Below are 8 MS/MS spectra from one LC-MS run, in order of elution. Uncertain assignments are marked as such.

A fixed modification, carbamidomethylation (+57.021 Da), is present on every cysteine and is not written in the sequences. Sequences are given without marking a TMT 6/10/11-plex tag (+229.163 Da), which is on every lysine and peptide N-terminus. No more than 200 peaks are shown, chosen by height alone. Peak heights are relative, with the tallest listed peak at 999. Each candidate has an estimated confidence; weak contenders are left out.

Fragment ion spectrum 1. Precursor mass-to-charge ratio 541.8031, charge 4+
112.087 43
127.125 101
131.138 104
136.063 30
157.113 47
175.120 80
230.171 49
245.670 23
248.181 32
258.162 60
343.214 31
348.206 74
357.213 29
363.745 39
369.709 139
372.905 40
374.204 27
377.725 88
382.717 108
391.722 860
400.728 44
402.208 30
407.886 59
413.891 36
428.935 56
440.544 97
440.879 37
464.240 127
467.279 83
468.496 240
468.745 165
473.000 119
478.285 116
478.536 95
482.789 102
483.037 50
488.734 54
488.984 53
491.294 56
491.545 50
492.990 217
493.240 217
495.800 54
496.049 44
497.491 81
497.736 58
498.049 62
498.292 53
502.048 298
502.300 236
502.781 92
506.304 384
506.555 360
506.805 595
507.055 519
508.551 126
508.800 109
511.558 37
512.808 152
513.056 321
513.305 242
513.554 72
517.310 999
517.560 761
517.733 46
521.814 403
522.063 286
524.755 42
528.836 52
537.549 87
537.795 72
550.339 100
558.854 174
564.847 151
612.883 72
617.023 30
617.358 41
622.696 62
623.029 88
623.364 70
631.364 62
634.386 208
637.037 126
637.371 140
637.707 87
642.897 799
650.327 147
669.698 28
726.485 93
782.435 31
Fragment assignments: 112.09 = imm. R-NH3, 127.13 = reporter, 131.14 = reporter, 175.12 = y(1), 230.17 = cleaved tag, 258.16 = b(2)++, 348.21 = b(4)-H2O++, 357.21 = b(4)++, 363.75 = y(4)++, 372.91 = y(7)+++, 391.72 = b(5)-H3PO4++, 428.94 = y(9)+++, 498.29 = b(2)-NH3, 517.31 = parent-H3PO4++++, 517.56 = parent-H3PO4++++ isotope, 524.76 = b(7)++, 537.55 = parent-NH3++++, 537.80 = parent-NH3++++ isotope, 550.34 = y(7)-NH3++, 558.85 = y(7)++, 634.39 = y(9)-NH3++, 642.90 = y(9)++, 726.49 = y(4), 782.44 = b(5)-H3PO4
Best candidate: ERPTS[Phospho]PAPHRPPKR - 85% or ERPT[Phospho]SPAPHRPPKR - 5%
These differ only in where the modification sits.

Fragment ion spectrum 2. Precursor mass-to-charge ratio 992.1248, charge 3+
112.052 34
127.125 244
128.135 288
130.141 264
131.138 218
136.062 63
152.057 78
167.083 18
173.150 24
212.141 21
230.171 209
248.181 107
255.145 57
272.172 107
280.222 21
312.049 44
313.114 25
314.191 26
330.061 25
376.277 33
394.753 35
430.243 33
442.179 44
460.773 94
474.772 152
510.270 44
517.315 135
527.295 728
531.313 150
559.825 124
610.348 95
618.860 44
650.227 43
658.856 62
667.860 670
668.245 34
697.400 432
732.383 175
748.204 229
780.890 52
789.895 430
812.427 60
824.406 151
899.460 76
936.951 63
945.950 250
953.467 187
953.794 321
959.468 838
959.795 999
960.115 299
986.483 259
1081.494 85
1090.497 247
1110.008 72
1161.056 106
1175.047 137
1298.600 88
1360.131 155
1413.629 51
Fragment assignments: 127.13 = reporter, 128.14 = reporter, 130.14 = reporter, 131.14 = reporter, 230.17 = cleaved tag, 255.15 = y(2)-NH3, 272.17 = y(2), 394.75 = b(3)++, 430.24 = y(4), 474.77 = b(4)++, 510.27 = y(5)-NH3, 527.30 = y(5), 531.31 = b(5)++, 559.83 = b(6)++, 610.35 = b(7)++, 658.86 = b(8)-H2O++, 667.86 = b(8)++, 697.40 = y(7), 732.38 = b(9)++, 780.89 = b(10)-H2O++, 789.90 = b(10)++, 812.43 = y(8), 824.41 = b(11)-H3PO4++, 899.46 = y(9), 945.95 = b(13)-H3PO4++, 959.47 = parent-H3PO4+++, 959.80 = parent-H3PO4+++ isotope, 986.48 = y(10), 1090.50 = b(16)-H3PO4++, 1298.60 = y(13)-H3PO4, 1413.63 = y(14)-H3PO4
Best candidate: KSNCLGTDEDS[Phospho]QDSSDGIPSAPR - 99%

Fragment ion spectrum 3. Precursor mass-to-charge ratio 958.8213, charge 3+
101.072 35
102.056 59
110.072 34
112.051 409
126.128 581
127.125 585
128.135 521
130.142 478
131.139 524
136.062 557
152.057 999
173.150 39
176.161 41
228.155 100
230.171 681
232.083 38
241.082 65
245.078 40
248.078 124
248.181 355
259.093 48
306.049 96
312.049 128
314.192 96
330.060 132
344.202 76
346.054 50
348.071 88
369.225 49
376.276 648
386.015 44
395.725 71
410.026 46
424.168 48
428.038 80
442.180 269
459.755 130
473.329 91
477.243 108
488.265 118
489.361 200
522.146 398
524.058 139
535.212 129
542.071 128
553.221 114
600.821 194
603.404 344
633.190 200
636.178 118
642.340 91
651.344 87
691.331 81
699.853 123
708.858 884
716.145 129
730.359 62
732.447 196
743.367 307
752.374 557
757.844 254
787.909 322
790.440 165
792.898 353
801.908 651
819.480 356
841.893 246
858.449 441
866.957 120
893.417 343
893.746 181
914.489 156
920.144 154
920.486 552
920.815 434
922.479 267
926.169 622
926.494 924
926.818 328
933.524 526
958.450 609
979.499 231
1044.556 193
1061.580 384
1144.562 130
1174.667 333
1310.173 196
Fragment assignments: 101.07 = imm. Q, 102.06 = imm. E, 126.13 = reporter, 127.13 = reporter, 128.14 = reporter, 130.14 = reporter, 131.14 = reporter, 230.17 = cleaved tag, 376.28 = y(1), 395.73 = b(5)-H3PO4++, 459.76 = b(6)-H3PO4++, 488.27 = b(7)-H3PO4++, 489.36 = y(2), 600.82 = b(9)-H3PO4++, 603.40 = y(3), 651.34 = b(10)-H3PO4++, 691.33 = b(10)-H2O++, 708.86 = b(11)-H3PO4++, 732.45 = y(4), 752.37 = b(12)-H3PO4++, 757.84 = b(11)++, 790.44 = b(5)-H3PO4, 801.91 = b(13)-H3PO4++, 819.48 = y(5), 841.89 = b(13)-H2O++, 858.45 = b(14)-H3PO4++, 922.48 = b(15)-H3PO4++, 926.17 = parent-H3PO4+++, 933.52 = y(6), 979.50 = b(16)-H3PO4++, 1044.56 = y(7)-NH3, 1061.58 = y(7), 1144.56 = b(19)-H3PO4++, 1174.67 = y(8)
Best candidate: YRTAS[Phospho]QGPQTDSVIQNSENIK - 80% or YRT[Phospho]ASQGPQTDSVIQNSENIK - 15%
These differ only in where the modification sits.

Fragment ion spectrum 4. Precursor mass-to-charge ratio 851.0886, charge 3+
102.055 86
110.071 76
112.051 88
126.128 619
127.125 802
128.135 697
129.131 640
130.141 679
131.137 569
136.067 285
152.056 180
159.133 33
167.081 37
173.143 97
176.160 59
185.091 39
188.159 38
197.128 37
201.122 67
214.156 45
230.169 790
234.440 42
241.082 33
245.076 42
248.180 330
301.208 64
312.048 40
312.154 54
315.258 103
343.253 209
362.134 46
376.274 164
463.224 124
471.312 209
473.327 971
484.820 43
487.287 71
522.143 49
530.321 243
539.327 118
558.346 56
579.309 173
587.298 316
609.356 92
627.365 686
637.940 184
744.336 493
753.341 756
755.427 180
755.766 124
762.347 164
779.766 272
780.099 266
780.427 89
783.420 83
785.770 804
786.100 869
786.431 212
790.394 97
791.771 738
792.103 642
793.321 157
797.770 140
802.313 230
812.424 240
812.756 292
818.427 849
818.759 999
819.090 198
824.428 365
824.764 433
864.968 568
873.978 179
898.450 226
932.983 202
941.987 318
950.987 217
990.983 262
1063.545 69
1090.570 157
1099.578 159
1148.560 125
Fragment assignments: 102.06 = imm. E, 126.13 = reporter, 127.13 = reporter, 128.14 = reporter, 129.13 = reporter, 130.14 = reporter, 131.14 = reporter, 230.17 = cleaved tag, 312.15 = y(3)-NH3++, 315.26 = a(1), 343.25 = b(1), 376.27 = y(1), 471.31 = b(2), 473.33 = y(2), 530.32 = y(5)-H3PO4++, 558.35 = b(3), 579.31 = y(5)++, 627.37 = b(4)-H3PO4, 818.43 = parent-H3PO4+++, 818.76 = parent-H3PO4+++ isotope, 819.09 = parent-H3PO4+++ 2nd isotope, 864.97 = y(12)-H3PO4++, 990.98 = b(14)-H3PO4++, 1063.55 = b(8)
Best candidate: IQSS[Phospho]PGALSEDKCS[Phospho]PK - 98%

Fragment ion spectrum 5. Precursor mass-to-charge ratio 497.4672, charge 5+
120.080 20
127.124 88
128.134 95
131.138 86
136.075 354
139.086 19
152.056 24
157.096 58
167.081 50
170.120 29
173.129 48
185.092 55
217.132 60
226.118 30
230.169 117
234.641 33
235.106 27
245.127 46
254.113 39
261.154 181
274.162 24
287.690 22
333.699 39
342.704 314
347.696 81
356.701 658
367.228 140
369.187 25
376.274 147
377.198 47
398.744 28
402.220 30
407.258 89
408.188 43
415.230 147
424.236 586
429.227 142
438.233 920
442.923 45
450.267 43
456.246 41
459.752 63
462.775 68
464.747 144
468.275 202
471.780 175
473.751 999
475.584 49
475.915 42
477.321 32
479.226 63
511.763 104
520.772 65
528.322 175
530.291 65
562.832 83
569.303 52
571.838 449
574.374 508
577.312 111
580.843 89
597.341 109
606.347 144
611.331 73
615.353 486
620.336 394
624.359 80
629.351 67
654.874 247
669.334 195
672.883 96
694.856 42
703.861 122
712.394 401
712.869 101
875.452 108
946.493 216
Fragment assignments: 120.08 = imm. F, 127.12 = reporter, 128.13 = reporter, 131.14 = reporter, 136.08 = imm. Y, 157.10 = int(PS-CO), 167.08 = int(PS-H2O), 185.09 = int(PS), 217.13 = int(PF-CO), 230.17 = cleaved tag, 234.64 = b(2)++, 235.11 = int(YA), 245.13 = int(PF), 274.16 = b(3)-H2O++, 287.69 = y(3)++, 347.70 = b(4)-H2O++, 356.70 = b(4)++, 367.23 = b(1), 376.27 = y(1), 407.26 = y(5)-H3PO4++, 408.19 = int(PFY), 429.23 = b(5)-H2O++, 438.23 = b(5)++, 450.27 = b(2)-H2O, 456.25 = y(5)++, 464.75 = b(6)-H2O++, 468.28 = b(2), 471.78 = y(6)-H3PO4++, 473.75 = b(6)++, 475.58 = y(10)+++, 475.92 = y(10)+++ isotope, 477.32 = y(2), 479.23 = int(PFYA), 511.76 = y(6)-H2O++, 520.77 = y(6)++, 528.32 = y(7)-H3PO4++, 530.29 = b(7)++, 571.84 = y(8)-H3PO4++, 574.37 = y(3), 577.31 = y(7)++, 615.35 = y(9)-H3PO4++, 703.86 = y(10)-H2O++, 712.39 = b(4), 712.87 = y(10)++, 875.45 = b(5), 946.49 = b(6)
Best candidate: HTPFYALPSSLERT[Phospho]PTK - 99%

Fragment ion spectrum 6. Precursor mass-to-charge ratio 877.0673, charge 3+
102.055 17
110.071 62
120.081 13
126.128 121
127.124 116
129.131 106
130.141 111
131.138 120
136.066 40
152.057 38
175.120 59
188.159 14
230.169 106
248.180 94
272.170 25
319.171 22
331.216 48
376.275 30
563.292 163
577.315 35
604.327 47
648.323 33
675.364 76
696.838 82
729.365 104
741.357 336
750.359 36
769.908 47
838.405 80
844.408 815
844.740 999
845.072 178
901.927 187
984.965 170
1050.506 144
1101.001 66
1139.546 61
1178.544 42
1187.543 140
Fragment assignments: 102.06 = imm. E, 120.08 = imm. F, 126.13 = reporter, 127.12 = reporter, 129.13 = reporter, 130.14 = reporter, 131.14 = reporter, 175.12 = y(1), 230.17 = cleaved tag, 319.17 = y(3), 331.22 = b(1), 563.29 = y(5), 604.33 = b(3), 648.32 = y(12)-H3PO4++, 675.36 = b(4), 696.84 = b(10)++, 729.37 = y(7)-H3PO4, 741.36 = y(14)-H3PO4++, 844.41 = parent-H3PO4+++, 844.74 = parent-H3PO4+++ isotope, 845.07 = parent-H3PO4+++ 2nd isotope, 901.93 = b(14)++, 984.97 = b(16)-H3PO4++, 1050.51 = b(7), 1101.00 = y(20)-H3PO4++, 1139.55 = y(11)-H3PO4
Best candidate: TWSAPYDGERPSPEPS[Phospho]PFGSR - 99%

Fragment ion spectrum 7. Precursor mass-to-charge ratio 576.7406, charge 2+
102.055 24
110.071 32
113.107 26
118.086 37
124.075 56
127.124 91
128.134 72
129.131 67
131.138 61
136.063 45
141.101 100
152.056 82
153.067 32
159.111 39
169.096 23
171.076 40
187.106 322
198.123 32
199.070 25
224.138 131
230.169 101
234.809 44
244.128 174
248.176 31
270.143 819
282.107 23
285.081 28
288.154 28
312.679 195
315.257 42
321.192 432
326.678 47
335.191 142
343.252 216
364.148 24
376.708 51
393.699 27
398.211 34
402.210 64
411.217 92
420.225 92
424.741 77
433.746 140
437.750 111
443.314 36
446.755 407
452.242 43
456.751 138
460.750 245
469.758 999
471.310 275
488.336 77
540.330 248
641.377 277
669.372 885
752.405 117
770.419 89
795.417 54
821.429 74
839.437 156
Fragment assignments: 102.06 = imm. E, 118.09 = y(1), 127.12 = reporter, 128.13 = reporter, 129.13 = reporter, 131.14 = reporter, 187.11 = y(2)-H3PO4, 230.17 = cleaved tag, 285.08 = y(2), 288.15 = y(3)-H3PO4, 315.26 = a(1), 343.25 = b(1), 443.31 = a(2), 471.31 = b(2), 540.33 = b(3)-H3PO4, 669.37 = b(4)-H3PO4, 770.42 = b(5)-H3PO4
Best candidate: LQS[Phospho]ETS[Phospho]V - 98%

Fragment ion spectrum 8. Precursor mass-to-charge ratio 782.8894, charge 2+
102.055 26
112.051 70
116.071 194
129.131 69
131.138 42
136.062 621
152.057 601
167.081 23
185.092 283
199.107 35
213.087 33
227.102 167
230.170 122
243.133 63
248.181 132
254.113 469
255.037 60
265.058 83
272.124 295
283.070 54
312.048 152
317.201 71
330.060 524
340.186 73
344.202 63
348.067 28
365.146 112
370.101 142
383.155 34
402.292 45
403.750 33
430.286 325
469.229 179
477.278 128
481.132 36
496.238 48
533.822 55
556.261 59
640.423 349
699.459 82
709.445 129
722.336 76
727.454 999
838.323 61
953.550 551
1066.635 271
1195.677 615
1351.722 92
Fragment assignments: 102.06 = imm. E, 116.07 = y(1), 129.13 = reporter, 131.14 = reporter, 185.09 = y(2)-H3PO4, 199.11 = int(PE-CO), 227.10 = int(PE), 230.17 = cleaved tag, 243.13 = int(EL), 255.04 = int(SS[Phospho]), 265.06 = y(2)-H2O, 272.12 = y(3)-H3PO4, 283.07 = y(2), 317.20 = b(1), 340.19 = int(PEL), 370.10 = y(3), 402.29 = a(2), 430.29 = b(2), 469.23 = int(PELE), 481.13 = y(4)-H2O, 556.26 = int(PELES), 640.42 = b(4), 699.46 = a(5), 709.45 = b(5)-H2O, 727.45 = b(5), 838.32 = y(7), 953.55 = b(7), 1066.64 = b(8), 1195.68 = b(9), 1351.72 = b(11)-H3PO4
Best candidate: SLPLSPELESS[Phospho]P - 99%

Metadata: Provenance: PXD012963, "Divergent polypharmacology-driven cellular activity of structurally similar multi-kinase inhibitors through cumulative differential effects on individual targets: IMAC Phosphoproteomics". The sample material stems from Homo sapiens. H1155 cells treated 3 h with 1 µM drug or DMSO; TMT 6-plex labelling, basic pH reversed-phase fractionation into 12 fractions, IMAC phosphopeptide enrichment; nano C18 LC, 120 min gradient, Q Exactive Plus data-dependent MS/MS. Sample conditions: strain: NCI-H1155; material: cells; health: lung cancer cell line; dose: 1 µM; time: 3 h; extract: IMAC phosphopeptide enrichment; tmt channels: DMSO vehicle, foretinib, cabozantinib (duplicates each). Peptides were generated by digestion with trypsin.